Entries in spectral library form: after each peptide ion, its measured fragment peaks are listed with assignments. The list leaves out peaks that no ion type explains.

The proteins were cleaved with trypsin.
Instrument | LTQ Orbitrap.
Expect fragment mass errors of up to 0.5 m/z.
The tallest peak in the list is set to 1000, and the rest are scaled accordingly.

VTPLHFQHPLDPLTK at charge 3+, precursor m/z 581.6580
201.15;21 [b2]
458.40;108 [y4]
459.44;20 [y4 isotope]
480.77;20 [b8^2]
515.30;1000 [y13^3]
525.11;31 [y9^2]
548.92;24 [y14^3]
575.62;787 [p-H2O^3]
634.47;48 [b11-H2O^2]
643.65;177 [b11^2]
771.93;262 [y13^2]
Match probability: 99%